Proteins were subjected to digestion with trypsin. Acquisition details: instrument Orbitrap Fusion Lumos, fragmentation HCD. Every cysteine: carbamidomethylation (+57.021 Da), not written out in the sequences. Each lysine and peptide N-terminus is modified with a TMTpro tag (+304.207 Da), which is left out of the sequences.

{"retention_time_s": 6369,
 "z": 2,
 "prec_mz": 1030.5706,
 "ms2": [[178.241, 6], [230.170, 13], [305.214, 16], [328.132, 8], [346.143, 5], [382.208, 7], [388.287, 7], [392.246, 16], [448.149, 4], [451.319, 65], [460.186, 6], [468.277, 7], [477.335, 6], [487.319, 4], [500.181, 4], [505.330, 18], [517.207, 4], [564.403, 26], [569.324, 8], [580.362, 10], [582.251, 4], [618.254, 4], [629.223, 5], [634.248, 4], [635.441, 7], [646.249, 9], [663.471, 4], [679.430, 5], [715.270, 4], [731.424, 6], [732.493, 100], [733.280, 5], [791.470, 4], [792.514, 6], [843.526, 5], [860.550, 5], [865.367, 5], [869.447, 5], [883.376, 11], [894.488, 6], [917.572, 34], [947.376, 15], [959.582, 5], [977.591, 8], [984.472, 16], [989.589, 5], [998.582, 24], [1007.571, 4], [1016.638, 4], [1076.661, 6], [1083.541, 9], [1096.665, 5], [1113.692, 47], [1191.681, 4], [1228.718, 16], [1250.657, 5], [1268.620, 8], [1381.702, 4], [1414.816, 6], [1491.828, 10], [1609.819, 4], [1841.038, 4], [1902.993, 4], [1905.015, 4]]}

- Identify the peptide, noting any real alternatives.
    YTWNDVGQLVEK, 99%

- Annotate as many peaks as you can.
  y1 +K = 451.319, y2 +E = 580.362, y3 +V = 679.430, y4 +L = 792.514, y6 +GQ = 977.591, y7 +V = 1076.661, y8 +D = 1191.681, b1 +Y = 468.277, b2 +T = 569.324, b4 +WN = 869.447, b5 +D = 984.472, b6 +V = 1083.541, b8 +GQ = 1268.620, b9 +L = 1381.702, b11 +VE = 1609.819, y6-H2O = 959.582, int TWND = 517.207, tag ion = 305.214

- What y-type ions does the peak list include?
  y1, y2, y3, y4, y6, y7 and y8.

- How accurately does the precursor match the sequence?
  The calculated m/z equals 1030.5690; accordingly, the error equals +1.5 ppm.

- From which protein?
  Glycogen debranching enzyme (AGL, P35573), residues 192 to 203.